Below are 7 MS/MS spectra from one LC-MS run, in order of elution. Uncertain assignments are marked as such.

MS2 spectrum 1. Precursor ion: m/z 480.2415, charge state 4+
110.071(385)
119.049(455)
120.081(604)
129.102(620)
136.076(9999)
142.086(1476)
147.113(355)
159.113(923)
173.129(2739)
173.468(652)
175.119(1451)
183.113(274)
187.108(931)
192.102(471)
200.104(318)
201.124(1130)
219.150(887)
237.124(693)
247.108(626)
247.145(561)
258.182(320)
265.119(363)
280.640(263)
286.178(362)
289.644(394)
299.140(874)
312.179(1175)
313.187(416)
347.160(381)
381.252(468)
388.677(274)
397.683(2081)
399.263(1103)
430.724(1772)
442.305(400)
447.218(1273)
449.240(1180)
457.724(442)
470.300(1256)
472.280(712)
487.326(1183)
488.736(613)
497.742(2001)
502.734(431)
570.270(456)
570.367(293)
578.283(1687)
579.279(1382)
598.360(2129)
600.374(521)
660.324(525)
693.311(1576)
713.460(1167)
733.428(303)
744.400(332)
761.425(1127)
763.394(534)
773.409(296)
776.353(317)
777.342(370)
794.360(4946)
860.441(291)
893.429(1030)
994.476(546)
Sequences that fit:
1. K(+58.01)VLAQYYTVTDEHHR, probability 0.75
2. none of these, probability 0.25
Interpreted peaks: y1 +R = 175.119, y2 +H = 312.179, y3 +H = 449.240, y4 +E = 578.283, y4^2 = 289.644, y5 +D = 693.311, y5^2 = 347.160, y6 +T = 794.360, y6^2 = 397.683, y7 +V = 893.429, y7^2 = 447.218, y8 +T = 994.476, y8^2 = 497.742, y9^2 +Y = 579.279, b2 +K(+58.01)V = 286.178, b3 +L = 399.263, b4 +A = 470.300, b5 +Q = 598.360, b6 +Y = 761.425, y4-H2O^2 = 280.640, y6-H2O = 776.353, y6-H2O^2 = 388.677, y8-H2O^2 = 488.736, y9-H2O^2 = 570.270, b3-H2O = 381.252, b6-NH3 = 744.400, a1 = 159.113, a2 = 258.182, a4 = 442.305, a5 = 570.367, a6 = 733.428, int. TV-CO = 173.129, int. TV-H2O = 183.113, int. AQ = 200.104, int. TV = 201.124, int. YT-CO = 237.124, int. YT-H2O = 247.108, int. YT = 265.119, int. LAQ = 313.187, imm. H = 110.071, imm. Y = 136.076

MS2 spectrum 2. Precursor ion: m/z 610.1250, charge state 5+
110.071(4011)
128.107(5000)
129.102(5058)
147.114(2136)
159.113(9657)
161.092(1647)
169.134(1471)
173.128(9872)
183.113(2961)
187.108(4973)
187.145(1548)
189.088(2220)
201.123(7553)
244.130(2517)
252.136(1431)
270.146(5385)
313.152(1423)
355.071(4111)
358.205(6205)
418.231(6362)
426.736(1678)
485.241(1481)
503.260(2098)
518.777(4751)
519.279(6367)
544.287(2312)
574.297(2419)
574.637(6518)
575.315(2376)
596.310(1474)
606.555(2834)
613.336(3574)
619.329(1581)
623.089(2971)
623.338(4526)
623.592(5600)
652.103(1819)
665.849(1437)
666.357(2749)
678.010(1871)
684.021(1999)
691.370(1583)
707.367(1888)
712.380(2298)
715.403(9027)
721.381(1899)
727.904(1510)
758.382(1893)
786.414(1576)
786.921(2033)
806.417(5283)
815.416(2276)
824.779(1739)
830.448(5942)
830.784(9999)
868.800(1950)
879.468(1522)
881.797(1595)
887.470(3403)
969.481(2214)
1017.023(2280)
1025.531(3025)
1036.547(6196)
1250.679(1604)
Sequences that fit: no reliable match

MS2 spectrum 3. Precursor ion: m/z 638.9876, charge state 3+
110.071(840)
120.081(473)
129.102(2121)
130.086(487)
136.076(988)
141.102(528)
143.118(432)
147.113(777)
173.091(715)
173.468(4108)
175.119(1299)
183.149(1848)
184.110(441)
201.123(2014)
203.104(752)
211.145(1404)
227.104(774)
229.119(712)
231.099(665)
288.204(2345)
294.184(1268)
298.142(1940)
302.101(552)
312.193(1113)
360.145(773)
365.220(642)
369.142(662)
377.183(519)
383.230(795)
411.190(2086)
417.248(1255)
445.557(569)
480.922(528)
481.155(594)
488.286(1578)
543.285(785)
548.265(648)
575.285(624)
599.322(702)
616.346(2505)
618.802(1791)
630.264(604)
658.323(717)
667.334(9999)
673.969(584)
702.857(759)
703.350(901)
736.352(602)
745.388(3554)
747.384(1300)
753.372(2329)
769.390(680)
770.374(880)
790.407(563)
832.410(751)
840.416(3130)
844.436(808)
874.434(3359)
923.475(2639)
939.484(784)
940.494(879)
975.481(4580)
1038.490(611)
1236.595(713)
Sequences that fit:
1. LKDDAPEAVTEEQAELR via the M+1 peak, probability 0.99
Interpreted peaks: y1 +R = 175.119, y2 +L = 288.204, y3 +E = 417.248, y4 +A = 488.286, y5 +Q = 616.346, y6 +E = 745.388, y7 +E = 874.434, y8 +T = 975.481, b5 = 543.285, b8 +PEA = 840.416, b9 +V = 939.484, y5-NH3 = 599.322, y14-H2O^2 = 770.374, int. APE = 298.142, int. DDA = 302.101, int. TEE = 360.145, b9 13C = 940.494

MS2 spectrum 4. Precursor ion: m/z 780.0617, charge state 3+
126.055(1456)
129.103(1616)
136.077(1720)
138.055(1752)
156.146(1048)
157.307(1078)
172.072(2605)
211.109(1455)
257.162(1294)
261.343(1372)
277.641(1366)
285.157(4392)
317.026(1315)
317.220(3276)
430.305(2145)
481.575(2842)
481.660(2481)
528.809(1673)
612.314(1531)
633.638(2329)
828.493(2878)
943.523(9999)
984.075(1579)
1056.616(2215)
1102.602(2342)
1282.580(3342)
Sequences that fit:
1. NGLLTEHNIC(+58.01)EIN(+0.98)GQNVIGLK, probability 0.90
Interpreted peaks: y3 +GLK = 317.220, y4 +I = 430.305, y8 = 828.493, y9 +N(+0.98) = 943.523, y10 +I = 1056.616, y10^2 = 528.809, b2 +NG = 172.072, b3 +L = 285.157, b11 = 1282.580, y1-H2O = 129.103, a3 = 257.162

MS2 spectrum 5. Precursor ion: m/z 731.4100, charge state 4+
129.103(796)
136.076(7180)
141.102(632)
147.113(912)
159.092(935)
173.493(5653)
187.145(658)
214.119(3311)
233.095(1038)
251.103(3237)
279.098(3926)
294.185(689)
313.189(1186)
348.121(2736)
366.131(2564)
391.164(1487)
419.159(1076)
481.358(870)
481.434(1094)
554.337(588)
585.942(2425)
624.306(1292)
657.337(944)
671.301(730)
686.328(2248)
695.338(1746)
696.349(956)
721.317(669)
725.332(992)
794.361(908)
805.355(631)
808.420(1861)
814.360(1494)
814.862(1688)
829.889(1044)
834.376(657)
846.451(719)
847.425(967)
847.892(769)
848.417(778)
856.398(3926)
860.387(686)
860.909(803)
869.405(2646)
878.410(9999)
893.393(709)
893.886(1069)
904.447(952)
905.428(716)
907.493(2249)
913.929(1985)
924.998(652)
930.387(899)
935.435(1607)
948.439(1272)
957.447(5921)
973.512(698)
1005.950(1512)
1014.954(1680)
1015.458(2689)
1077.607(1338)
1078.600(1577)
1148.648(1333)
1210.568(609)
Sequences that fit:
1. VAETAVQLFISGDKVNVAGLVLAGSADFK via the M+3 peak, probability 0.55
2. VAETAVQLFISGDKVN(+0.98)VAGLVLAGSADFK via the M+2 peak, probability 0.30
Interpreted peaks for the leading candidate: y1 +K = 147.113, y2 +F = 294.185, y6 = 624.306, y7 +A = 695.338, y8 +L = 808.420, y9 +V = 907.493, y11 +GL = 1077.607, y12 +A = 1148.648, y1-H2O = 129.103

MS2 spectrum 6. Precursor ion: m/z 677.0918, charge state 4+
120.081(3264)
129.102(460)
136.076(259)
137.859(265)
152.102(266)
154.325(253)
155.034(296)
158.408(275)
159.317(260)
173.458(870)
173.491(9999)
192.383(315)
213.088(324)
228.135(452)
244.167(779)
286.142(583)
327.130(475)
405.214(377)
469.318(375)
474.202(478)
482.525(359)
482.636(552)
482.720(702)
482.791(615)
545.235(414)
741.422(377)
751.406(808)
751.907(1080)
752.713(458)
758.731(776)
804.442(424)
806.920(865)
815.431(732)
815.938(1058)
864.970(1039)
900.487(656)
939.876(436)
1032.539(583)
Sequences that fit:
1. EGVFPDNFAVQINELDK(+58.01)DFPKPK, probability 0.35
2. none of these, probability 0.65
Interpreted peaks: y2 +PK = 244.167, y4 +PK = 469.318, y8 = 1032.539, y12^2 = 751.406, y13^2 +Q = 815.431, y14^2 +V = 864.970, y15^2 +A = 900.487, b3 +EGV = 286.142, y1-H2O = 129.102, y13-NH3^2 = 806.920, int. PDN = 327.130, int. FPDN = 474.202, imm. F = 120.081, y12^2 13C = 751.907, y13^2 13C = 815.938

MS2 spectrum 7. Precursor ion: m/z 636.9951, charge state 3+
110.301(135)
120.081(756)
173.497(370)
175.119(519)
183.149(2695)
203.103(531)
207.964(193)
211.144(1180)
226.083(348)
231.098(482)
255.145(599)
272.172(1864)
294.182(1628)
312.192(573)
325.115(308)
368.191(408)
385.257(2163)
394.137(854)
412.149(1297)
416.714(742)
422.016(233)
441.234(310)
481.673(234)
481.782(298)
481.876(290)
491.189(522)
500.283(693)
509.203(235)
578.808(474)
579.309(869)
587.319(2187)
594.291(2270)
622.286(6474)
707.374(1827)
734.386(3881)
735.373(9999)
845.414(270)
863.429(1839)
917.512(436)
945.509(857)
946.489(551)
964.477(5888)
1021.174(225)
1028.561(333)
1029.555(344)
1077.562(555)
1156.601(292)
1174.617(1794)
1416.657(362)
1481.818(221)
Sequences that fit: unassigned

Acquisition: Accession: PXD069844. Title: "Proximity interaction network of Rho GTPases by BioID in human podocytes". The sample comes from Homo sapiens. Sample conditions: material: immortalized podocytes, streptavidin pulldown; treatment: BioID bait Rac1; genotype: nucleotide-free mutant. Enzyme used for proteolysis: trypsin. Measurements were performed with Orbitrap Fusion as the instrument.